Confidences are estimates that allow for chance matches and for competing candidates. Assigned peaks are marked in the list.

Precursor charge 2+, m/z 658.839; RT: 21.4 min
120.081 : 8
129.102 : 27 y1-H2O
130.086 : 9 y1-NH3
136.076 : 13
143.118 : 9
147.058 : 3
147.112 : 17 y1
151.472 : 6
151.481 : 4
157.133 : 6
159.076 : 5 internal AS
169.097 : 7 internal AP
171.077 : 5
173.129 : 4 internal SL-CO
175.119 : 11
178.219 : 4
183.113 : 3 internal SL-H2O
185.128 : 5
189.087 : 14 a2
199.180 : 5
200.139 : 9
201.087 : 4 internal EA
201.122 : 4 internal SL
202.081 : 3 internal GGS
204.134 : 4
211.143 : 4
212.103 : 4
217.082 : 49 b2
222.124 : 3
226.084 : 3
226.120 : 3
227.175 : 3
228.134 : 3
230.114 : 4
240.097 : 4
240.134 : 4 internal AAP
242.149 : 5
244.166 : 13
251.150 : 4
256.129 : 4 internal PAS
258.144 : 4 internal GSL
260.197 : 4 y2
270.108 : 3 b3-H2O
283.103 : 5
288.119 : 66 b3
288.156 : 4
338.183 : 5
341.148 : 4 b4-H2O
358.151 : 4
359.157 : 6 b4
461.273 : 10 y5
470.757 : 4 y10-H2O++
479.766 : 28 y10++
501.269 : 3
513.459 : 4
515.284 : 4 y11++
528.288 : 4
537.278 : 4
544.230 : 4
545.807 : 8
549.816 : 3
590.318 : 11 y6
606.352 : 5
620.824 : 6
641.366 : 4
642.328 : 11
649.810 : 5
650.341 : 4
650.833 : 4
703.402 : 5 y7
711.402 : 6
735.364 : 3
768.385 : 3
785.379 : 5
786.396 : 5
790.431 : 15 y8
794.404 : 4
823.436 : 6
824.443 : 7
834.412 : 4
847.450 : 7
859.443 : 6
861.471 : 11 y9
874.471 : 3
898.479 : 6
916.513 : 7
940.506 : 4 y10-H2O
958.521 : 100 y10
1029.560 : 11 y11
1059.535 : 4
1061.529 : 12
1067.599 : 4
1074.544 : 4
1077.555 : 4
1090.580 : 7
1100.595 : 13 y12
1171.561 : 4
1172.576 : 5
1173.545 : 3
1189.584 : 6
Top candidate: SEAAPASLEGGSLK, probability 99%
Elemental formula: C55H93N15O22
Protein match: Protein phosphatase Slingshot homolog 1 (SSH1, Q8WYL5)
Neutral mass: 1315.663 Da

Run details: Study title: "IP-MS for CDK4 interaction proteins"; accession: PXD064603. Biological source: Homo sapiens. Recorded for this sample: strain: HEK-293T; material: cells; genotype: Flag-CDK4 overexpression; treatment: anti-Flag immunoprecipitation; time: 48 h after transfection; extract: Flag M2-agarose pull-down, SDS-PAGE. Enzyme: trypsin. Run on Orbitrap Fusion Lumos, fragmented with HCD.